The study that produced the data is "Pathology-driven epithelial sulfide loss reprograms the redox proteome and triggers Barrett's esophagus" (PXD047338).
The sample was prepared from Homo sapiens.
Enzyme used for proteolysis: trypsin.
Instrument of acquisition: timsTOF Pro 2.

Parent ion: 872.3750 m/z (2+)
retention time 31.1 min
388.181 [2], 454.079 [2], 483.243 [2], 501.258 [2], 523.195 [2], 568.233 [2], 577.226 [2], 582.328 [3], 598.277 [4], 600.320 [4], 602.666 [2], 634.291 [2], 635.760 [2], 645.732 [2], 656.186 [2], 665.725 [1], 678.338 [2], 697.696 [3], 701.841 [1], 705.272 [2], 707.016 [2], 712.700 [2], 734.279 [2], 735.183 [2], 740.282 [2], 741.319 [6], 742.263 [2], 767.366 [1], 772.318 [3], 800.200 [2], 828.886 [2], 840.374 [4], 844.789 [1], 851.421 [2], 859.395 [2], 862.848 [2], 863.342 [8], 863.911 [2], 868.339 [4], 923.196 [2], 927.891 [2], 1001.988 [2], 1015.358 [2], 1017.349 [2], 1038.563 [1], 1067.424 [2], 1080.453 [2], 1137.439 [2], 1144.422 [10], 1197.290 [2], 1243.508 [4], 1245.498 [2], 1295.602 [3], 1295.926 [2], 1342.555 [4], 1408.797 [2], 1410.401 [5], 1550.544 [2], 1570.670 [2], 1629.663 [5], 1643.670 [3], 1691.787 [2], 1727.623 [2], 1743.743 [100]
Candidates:
  ISGGSVVEM(ox)QGDEM(diox)TR (0.40)
  anything else (0.60)
Measured neutral mass: 1742.735 Da
Matched peaks: 501.258 -> b6; 568.233 -> y4; 582.328 -> b7-H2O; 600.320 -> b7; 740.282 -> y6; 772.318 -> y14(2+); 840.374 -> p-CH4SO(2+); 868.339 -> y7; 1015.358 -> y8; 1144.422 -> y9; 1243.508 -> y10; 1342.555 -> y11; 1743.743 -> p